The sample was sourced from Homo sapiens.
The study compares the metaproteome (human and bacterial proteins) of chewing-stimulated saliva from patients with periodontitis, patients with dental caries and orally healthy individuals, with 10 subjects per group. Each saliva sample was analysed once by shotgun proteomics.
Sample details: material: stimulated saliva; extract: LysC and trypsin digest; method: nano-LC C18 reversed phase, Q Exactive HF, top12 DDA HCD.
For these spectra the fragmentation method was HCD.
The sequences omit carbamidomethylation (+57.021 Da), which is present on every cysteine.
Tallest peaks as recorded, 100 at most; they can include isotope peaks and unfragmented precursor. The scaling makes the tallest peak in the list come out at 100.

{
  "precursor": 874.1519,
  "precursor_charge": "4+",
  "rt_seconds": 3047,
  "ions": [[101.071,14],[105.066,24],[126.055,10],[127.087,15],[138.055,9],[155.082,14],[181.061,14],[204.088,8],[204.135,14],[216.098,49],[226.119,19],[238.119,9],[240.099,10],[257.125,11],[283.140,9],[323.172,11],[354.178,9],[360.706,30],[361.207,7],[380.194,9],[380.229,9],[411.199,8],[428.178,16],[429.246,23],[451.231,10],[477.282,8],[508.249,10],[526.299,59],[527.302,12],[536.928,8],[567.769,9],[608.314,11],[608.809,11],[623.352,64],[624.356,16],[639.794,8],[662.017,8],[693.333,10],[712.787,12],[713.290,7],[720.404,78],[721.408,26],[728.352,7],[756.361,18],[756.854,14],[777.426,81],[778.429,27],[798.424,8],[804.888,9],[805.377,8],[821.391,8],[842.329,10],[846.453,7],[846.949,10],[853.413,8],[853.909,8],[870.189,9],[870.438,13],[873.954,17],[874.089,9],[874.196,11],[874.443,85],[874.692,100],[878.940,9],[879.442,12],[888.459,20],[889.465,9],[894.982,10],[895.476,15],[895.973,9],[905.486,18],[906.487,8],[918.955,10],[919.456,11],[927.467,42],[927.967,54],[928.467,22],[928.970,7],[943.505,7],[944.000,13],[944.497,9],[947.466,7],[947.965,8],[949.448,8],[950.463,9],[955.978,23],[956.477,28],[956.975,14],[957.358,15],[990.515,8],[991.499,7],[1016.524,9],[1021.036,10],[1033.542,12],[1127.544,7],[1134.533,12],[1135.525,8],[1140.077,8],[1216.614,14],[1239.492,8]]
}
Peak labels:
ion	m/z
imm(Q)	101.07
int GP-CO	127.09
int GP	155.08
y(2)	204.14
b(2)	216.10
int QP	226.12
int QQ	257.13
int GPQ	283.14
int PPQ	323.17
int PQQ	354.18
y(7)++	360.71
y(7)++ M+1	361.21
int QGPP	380.19
int GPQQ	411.20
int PSAGD	428.18
y(4)	429.25
int PPQQ	451.23
int PQQGP	508.25
y(5)	526.30
y(5) M+1	527.30
y(6)	623.35
y(6) M+1	624.36
y(7)	720.40
y(7) M+1	721.41
y(8)	777.43
y(8) M+1	778.43
y(17)++	878.94
y(17)++ M+1	879.44
y(9)-NH3	888.46
y(9)-NH3 M+1	889.47
y(9)	905.49
y(9) M+1	906.49
y(18)-NH3++	918.96
y(18)-NH3++ M+1	919.46
y(18)++	927.47
y(18)++ M+1	927.97
y(18)++ M+2	928.47
y(18)++ M+3	928.97
y(19)-NH3++	947.47
y(19)-NH3++ M+1	947.97
y(19)++	955.98
y(19)++ M+1	956.48
y(19)++ M+2	956.98
y(10)-NH3	1016.52
y(10)	1033.54
First choice: SQPSAGDGNQDDGPQQGPPQQGGQQQQGPPPPQGK picked at isotope +1 (prob. 90%)
Intensity explained: 57%
Bonds covered: 12 of 34
Order not shown by the fragments: S1-Q2, P3-Q16, P19-Q25, P32-Q33, G34-K35